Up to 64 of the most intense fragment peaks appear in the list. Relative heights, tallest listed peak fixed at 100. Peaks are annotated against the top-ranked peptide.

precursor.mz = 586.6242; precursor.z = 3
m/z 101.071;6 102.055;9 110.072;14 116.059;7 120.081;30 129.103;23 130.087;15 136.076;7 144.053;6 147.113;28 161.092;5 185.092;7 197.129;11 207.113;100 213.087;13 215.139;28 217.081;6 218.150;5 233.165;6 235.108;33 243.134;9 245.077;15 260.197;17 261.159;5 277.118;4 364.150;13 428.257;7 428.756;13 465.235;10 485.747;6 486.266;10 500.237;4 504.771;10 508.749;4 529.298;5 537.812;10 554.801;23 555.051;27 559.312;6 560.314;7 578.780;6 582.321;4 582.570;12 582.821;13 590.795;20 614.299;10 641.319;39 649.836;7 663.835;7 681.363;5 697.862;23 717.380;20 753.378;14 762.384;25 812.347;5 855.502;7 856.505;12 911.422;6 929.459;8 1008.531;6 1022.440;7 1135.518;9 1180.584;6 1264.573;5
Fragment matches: y(1) +K = 147.113; y(2) +L = 260.197; y(9) = 1008.531; y(9)^2 = 504.771; y(11) +GD = 1180.584; y(11)^2 = 590.795; y(12)^2 +T = 641.319; y(13)^2 +L = 697.862; y(14)^2 +E = 762.384; b(2) +SF = 235.108; b(3) +E = 364.150; y(1)-18 = 129.103; y(1)-17 = 130.087; y(14)-18^2 = 753.378; a(2) = 207.113; int LT-18 = 197.129; int LT = 215.139; int EL = 243.134; int FE = 277.118; immonium E = 102.055; immonium F = 120.081
Best hit: SFELTGDSSSRTTELK
Match confidence: 90%
Modifications: none; Elemental formula: C73H120N20O30; Theoretical neutral mass: 1756.8479 Da; Precursor mass error: +1.6 ppm; Cleavages seen: 7 of 15; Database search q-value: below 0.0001; Protein match: Coiled-coil domain-containing protein 92 (Ccdc92, Q8VDN4); Residues: 53-68; Taxon: Mus musculus; Residues the ladder does not order: S1-F2, G6-D7, S8-E14

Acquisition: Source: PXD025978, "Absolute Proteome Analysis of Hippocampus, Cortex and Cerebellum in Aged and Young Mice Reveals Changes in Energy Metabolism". This sample is of Mus musculus origin. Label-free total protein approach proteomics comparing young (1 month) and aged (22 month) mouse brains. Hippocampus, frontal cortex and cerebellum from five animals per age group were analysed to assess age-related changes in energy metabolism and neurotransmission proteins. Recorded for this sample: strain: C57BL/10J; extract: SDS lysate, MED FASP LysC and trypsin digest. Peptides were generated by digestion with trypsin. Fragment spectra were generated by HCD and measured on Q Exactive HF.